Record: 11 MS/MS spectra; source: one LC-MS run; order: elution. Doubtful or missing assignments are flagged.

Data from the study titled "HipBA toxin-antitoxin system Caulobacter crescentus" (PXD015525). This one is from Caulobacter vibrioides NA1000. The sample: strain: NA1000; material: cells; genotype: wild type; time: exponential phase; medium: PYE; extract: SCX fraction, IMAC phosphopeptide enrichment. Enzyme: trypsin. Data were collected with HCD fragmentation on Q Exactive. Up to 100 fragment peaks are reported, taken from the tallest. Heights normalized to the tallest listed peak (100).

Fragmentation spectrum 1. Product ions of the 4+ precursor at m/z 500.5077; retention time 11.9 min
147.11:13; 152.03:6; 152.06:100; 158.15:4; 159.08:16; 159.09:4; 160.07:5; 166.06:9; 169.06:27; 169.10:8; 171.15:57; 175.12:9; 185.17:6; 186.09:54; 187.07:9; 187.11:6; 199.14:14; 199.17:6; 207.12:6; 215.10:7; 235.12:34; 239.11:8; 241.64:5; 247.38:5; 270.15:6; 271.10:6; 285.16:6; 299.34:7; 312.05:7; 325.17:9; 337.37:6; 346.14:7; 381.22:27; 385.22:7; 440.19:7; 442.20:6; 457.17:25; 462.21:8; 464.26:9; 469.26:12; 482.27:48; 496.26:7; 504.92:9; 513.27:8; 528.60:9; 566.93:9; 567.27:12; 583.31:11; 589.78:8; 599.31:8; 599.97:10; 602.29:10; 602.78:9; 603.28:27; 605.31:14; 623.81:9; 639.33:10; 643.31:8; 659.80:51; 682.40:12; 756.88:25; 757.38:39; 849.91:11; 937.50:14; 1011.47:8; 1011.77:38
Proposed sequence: not identified

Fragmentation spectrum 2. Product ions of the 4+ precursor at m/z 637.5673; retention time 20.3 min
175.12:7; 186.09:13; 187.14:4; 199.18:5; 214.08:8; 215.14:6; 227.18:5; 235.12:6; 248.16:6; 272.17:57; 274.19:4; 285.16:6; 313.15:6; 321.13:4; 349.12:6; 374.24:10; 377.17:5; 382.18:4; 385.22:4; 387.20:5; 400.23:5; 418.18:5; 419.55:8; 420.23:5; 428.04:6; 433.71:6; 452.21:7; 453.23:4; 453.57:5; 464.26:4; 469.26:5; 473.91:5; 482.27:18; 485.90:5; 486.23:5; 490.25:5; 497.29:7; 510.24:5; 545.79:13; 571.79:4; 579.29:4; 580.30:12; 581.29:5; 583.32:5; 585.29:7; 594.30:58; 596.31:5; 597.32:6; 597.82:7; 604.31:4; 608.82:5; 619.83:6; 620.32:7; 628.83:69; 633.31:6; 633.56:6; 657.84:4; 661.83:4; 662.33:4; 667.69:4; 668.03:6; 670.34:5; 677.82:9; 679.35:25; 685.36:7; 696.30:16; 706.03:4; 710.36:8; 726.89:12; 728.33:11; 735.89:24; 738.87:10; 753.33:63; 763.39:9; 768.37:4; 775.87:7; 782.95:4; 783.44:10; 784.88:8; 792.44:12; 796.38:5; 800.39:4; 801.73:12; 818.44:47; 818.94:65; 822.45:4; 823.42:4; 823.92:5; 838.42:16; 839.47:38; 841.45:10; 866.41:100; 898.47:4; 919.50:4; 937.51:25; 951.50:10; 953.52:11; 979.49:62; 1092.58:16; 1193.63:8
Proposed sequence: [Gln->pyro-Glu]-QGGRQADGLLLTPS[Phospho]HNPPRDGGIK, 99%
Identified fragments:
187.14,LT-28 internal
199.18,LL-28 internal
215.14,LT internal
227.18,LL internal
374.24,y4
377.17,b8(2+)
382.18,b4
433.71,b9(2+)
452.21,y12(3+)
485.90,y13(3+)
486.23,y13(3+) 13C
490.25,b10(2+)
510.24,b5
545.79,y10(2+)
580.30,y11-98(2+)
596.31,PRDGGI internal
597.32,b12(2+)
597.82,b12(2+) 13C
628.83,y12-98(2+)
633.31,precursor-17(4+)
633.56,precursor-17(4+) 13C
677.82,y12(2+)
679.35,y13-98(2+)
696.30,b7
728.33,y13(2+)
735.89,y14-98(2+)
753.33,b8
775.87,y14-18(2+)
784.88,y14(2+)
792.44,y15-98(2+)
822.45,y8-17
838.42,a9
839.47,y8
866.41,b9
951.50,a10
953.52,y9
979.49,b10
1092.58,b11
1193.63,b12

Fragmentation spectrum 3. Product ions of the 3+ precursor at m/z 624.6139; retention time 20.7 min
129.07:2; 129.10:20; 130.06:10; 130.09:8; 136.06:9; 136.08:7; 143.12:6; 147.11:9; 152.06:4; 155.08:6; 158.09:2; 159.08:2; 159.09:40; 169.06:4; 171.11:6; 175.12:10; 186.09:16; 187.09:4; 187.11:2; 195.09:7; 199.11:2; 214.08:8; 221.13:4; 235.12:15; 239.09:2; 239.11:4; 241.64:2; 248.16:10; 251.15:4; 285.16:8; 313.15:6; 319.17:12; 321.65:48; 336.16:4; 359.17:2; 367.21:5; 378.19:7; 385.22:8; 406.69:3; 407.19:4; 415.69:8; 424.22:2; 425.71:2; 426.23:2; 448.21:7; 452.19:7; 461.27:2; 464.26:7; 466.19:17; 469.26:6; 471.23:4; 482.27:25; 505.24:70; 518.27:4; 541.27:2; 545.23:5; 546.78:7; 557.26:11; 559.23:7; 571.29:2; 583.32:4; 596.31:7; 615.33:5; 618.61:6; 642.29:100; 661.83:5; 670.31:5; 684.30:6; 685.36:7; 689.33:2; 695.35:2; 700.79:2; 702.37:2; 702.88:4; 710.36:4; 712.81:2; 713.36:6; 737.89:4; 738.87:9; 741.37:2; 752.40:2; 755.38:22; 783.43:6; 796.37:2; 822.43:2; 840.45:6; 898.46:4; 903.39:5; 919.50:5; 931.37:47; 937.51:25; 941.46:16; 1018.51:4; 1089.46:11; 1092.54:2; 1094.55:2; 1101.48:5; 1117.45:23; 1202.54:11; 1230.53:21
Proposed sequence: no confident match

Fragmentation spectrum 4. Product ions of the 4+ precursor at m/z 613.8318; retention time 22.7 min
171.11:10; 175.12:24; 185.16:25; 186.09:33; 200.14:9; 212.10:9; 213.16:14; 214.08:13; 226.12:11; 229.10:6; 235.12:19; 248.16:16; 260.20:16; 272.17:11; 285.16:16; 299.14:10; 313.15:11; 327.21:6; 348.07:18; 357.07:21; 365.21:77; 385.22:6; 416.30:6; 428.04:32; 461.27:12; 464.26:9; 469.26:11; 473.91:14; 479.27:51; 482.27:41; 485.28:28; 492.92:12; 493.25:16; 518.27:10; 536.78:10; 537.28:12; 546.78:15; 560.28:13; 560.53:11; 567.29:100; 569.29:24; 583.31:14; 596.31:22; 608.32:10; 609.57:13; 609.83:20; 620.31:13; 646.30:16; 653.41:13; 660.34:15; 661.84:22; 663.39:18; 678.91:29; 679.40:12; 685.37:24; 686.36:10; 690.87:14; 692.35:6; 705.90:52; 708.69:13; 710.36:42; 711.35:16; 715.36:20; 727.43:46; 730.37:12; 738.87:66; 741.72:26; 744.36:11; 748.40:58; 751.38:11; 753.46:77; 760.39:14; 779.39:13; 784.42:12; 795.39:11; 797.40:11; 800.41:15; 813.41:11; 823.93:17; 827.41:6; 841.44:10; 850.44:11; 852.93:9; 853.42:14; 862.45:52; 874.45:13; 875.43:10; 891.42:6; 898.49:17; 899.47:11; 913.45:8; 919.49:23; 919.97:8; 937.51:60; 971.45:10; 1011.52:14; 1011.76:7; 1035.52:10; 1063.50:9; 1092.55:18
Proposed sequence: unassigned

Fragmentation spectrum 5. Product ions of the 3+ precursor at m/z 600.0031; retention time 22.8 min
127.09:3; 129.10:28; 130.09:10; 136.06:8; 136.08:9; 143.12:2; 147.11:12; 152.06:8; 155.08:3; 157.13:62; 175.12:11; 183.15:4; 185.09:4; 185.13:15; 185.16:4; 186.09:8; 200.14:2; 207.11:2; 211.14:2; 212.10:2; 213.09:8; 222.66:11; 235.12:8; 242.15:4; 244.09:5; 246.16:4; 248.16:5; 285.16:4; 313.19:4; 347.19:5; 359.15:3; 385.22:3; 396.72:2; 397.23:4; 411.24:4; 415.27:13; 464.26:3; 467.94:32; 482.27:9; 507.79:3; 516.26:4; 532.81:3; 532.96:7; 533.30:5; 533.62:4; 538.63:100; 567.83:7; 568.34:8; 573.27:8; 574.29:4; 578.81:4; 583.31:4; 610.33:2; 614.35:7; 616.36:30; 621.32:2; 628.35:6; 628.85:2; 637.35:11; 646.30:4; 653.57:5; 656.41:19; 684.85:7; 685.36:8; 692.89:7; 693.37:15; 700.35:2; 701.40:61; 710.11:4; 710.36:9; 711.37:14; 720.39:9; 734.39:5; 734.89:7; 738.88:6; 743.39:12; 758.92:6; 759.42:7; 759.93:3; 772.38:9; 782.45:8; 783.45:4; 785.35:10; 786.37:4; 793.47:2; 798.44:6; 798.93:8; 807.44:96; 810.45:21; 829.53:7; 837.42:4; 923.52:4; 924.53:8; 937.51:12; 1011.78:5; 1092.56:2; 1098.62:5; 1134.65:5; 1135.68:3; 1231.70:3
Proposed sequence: AIPDFRPGDTLRVNVK, 90%
Identified fragments:
129.10,y1-18
130.09,y1-17
147.11,y1
157.13,a2
185.13,b2
313.19,VNV internal
415.27,y7(2+)
464.26,y8-17(2+)
516.26,PDFR internal
538.63,y14(3+)
701.40,y12(2+)
711.37,b13-17(2+)
758.92,y13(2+)
759.42,y13(2+) 13C
798.44,y14-18(2+)
798.93,y14-17(2+)
807.44,y14(2+)
829.53,y7
837.42,b8-17
1098.62,y10
Likely also present: RLGPDATVIQDPPLGTGHAVLAAK, 4+, precursor 600.09. Ions: b6 610.33, b8 810.45, b9 923.52, y10 924.53

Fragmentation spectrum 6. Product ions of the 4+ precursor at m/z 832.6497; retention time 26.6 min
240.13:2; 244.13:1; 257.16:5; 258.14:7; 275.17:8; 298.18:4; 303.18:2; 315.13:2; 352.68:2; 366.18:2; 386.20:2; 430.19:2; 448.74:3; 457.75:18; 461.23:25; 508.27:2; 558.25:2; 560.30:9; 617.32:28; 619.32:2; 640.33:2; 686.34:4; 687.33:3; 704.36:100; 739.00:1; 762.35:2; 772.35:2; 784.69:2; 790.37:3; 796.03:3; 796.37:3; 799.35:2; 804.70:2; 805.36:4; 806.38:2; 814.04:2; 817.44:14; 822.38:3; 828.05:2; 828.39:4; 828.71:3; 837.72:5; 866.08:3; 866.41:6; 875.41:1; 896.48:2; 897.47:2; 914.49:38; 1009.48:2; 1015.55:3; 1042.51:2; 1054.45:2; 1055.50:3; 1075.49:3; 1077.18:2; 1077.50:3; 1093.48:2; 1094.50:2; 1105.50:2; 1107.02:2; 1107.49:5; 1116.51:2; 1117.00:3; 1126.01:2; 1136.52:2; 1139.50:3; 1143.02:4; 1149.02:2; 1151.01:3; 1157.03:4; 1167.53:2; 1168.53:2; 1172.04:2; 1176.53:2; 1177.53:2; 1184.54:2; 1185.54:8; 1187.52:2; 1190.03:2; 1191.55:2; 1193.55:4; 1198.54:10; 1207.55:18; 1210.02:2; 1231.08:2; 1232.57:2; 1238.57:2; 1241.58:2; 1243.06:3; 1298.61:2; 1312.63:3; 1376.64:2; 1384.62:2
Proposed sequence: unidentified

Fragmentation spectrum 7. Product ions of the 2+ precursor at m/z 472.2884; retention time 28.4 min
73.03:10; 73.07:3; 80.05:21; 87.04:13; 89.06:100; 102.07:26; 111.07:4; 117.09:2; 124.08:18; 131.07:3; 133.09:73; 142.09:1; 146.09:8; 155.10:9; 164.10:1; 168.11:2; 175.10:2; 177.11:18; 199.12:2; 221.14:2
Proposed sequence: no reliable match

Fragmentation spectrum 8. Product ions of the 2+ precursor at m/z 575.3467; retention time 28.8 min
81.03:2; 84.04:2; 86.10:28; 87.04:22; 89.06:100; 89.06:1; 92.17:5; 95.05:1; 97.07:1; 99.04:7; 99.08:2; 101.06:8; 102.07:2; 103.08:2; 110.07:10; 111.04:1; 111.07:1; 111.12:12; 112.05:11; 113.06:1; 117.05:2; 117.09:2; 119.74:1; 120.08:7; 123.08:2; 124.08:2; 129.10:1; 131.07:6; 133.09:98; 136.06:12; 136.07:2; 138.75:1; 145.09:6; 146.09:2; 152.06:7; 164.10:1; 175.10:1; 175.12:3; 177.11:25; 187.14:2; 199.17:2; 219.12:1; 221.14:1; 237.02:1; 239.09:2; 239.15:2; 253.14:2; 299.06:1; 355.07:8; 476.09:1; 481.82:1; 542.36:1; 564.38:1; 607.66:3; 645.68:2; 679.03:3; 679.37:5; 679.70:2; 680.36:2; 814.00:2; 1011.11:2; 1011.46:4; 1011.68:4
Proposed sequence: not identified

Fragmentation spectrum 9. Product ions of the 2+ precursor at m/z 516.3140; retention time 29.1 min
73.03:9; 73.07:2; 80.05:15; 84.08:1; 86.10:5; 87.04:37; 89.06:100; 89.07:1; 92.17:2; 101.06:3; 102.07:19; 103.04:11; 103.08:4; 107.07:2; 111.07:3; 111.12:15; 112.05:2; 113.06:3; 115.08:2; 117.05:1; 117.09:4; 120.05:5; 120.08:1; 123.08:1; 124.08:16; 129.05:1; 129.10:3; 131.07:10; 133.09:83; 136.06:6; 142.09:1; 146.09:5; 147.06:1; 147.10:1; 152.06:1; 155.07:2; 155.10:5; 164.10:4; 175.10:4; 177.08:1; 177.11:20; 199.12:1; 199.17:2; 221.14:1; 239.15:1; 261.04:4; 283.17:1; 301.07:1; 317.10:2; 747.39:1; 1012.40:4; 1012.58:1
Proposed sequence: unknown

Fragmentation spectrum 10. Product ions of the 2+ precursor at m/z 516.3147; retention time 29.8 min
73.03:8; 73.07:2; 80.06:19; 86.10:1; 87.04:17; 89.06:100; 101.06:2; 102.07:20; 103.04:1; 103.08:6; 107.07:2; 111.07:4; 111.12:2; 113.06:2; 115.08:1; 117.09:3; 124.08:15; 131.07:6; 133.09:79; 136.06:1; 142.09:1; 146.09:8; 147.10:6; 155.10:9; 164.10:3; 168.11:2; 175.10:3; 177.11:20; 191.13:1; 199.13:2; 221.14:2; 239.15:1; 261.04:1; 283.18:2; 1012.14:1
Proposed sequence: unknown

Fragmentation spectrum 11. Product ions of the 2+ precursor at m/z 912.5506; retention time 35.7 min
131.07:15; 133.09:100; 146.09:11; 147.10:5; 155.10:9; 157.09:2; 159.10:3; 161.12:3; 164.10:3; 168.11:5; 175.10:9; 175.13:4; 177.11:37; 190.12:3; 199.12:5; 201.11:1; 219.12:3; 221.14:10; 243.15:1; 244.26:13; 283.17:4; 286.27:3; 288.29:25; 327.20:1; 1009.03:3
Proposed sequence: unassigned